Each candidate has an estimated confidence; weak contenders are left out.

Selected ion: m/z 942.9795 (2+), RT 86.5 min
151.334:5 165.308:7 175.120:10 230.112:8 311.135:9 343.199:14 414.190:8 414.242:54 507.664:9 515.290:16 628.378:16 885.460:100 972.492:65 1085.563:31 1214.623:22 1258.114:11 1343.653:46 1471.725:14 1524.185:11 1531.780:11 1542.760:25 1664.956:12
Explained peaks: 175.120 = y1, 230.112 = int(TQ), 343.199 = b3, 414.242 = b4, 515.290 = y5, 628.378 = y6, 885.460 = y8, 972.492 = y9, 1085.563 = y10, 1214.623 = y11, 1343.653 = y12, 1471.725 = b13, 1542.760 = y14
Top hit: ITQAQEELSPC(+57.02)LTPAAR
Assignment confidence: firm
Competing matches: none
Formula: C79H133N23O28S
Monoisotopic mass: 1883.9411 Da
Cleavages seen: 11 of 16
Precursor neutral mass: 1883.944 Da
Residues whose order the peaks leave open: I1-Q3, P10-C11, P14-A16

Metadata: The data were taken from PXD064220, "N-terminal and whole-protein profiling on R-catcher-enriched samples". Organism: Homo sapiens. Sample conditions: material: cell line lysate, R-catcher-enriched proteins; treatment: R-catcher pull-down (N-terminal arginylation binder); extract: whole-protein tryptic digest, high-pH RPLC fractionated; fraction: high-pH fraction 11. Protease: trypsin. The mass spectrometer used was Q Exactive, with HCD as the fragmentation method.